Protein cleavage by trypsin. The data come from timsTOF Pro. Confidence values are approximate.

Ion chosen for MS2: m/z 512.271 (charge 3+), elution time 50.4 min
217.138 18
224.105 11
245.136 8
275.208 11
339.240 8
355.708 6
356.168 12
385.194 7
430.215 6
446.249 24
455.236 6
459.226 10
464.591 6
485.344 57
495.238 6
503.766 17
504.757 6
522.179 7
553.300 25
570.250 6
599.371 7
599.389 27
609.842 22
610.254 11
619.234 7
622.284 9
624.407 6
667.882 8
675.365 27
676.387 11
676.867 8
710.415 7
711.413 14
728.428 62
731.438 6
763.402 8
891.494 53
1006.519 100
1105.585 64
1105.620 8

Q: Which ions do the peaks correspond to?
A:
  275.208 y2
  485.344 y4
  599.389 y5
  728.428 y6
  891.494 y7
  446.249 y7(2+)
  1006.519 y8
  503.766 y8(2+)
  1105.585 y9
  553.300 y9(2+)
  609.842 y10(2+)
  675.365 y11(2+)
  430.215 b4
  710.415 y6-H2O
  711.413 y6-NH3
  355.708 y6-H2O(2+)
  339.240 int PLK
  459.226 int MIVD

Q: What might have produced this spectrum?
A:
* GQMIVDYENPLKK, probability 99%

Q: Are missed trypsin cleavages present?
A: 1, namely after K12.

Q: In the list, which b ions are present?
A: b4.